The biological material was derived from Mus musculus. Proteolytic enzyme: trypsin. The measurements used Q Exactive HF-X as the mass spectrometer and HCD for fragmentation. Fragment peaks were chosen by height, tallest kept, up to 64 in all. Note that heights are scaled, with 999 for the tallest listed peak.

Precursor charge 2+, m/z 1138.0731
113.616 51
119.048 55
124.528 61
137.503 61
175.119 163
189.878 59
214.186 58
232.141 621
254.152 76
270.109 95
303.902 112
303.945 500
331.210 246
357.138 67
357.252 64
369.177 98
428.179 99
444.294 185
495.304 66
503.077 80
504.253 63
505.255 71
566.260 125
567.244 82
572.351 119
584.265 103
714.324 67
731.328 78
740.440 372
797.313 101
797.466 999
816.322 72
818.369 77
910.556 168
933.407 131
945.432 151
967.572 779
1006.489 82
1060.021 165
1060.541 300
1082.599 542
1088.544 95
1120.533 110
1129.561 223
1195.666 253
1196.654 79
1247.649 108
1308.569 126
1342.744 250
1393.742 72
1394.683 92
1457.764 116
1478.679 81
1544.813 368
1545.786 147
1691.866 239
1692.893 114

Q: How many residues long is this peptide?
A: 22 residues.

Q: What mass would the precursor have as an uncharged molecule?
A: Neutral mass = 2 × (m/z − 1.00728) = 2274.132 Da.

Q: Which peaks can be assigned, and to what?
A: 175.119 = y1, 232.141 = y2, 331.210 = y3, 444.294 = y4, 572.351 = y5, 740.440 = y7, 797.466 = y8, 910.556 = y9, 967.572 = y10, 1082.599 = y11, 1195.666 = y12, 1342.744 = y13, 1457.764 = y14, 1544.813 = y15, 1691.866 = y16, 1060.021 = y20^2+, 1088.544 = y21^2+, 254.152 = b3, 369.177 = b4, 584.265 = b6, 731.328 = b7, 818.369 = b8, 933.407 = b9, 1308.569 = b12, 1478.679 = b14, 566.260 = b6-18, 567.244 = b6-17, 1129.561 = p-17^2+, 270.109 = int GPD, 357.138 = int GPDS, 428.179 = int PDSQ

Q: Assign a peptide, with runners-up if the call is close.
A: VGPDSQFSDFLDGLGPAQLVGR (99%)

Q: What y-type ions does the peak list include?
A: y1, y2, y3, y4, y5, y7, y8, y9, y10, y11, y12, y13, y14, y15, y16, y20 and y21.